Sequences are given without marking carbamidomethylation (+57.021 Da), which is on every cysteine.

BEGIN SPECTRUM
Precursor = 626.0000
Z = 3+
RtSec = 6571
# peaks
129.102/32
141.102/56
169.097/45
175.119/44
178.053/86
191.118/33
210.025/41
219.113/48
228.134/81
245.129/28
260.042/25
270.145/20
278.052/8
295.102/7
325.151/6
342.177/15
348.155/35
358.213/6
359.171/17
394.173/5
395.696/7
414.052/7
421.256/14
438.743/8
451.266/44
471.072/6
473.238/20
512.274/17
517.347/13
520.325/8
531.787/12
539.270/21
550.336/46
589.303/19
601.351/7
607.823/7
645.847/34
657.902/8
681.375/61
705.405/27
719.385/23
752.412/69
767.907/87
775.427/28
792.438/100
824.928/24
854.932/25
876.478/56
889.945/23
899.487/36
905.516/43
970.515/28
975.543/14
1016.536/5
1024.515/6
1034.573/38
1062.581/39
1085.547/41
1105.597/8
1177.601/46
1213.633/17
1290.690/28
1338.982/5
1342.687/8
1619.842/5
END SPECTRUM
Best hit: INNPFLDSVTEETIKR (confidence 99%)
Mods: none
Molecular formula: C82H134N22O28
Theoretical neutral mass: 1874.9738 Da
Explained intensity: 38%
Cleavages seen: 11 of 15
Protein: Lipoprotein (C01G6.3, Q17572)
Observed mass: 1874.978 Da
Order not shown by the fragments: I1-N2, T13-K15
Interpreted peaks: y1 175.119; y4 517.347; y6 775.427; y7 876.478; y7^2+ 438.743; y8 975.543; y9 1062.581; y9^2+ 531.787; y10 1177.601; y10^2+ 589.303; y11 1290.690; y11^2+ 645.847; y12^2+ 719.385; y13^2+ 767.907; y13^3+ 512.274; y14^2+ 824.928; b2 228.134; b3 342.177; b3-17 325.151; b6-18 681.375; internal-PFL 358.213; internal-NPF 359.171; internal-PFLD 473.238

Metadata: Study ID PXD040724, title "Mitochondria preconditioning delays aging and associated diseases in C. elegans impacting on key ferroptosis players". The sample analysed here came from Caenorhabditis elegans. The sample: material: whole worms; extract: tryptic digest of worm lysate. Proteolytic enzyme: trypsin. These spectra were measured on Q Exactive.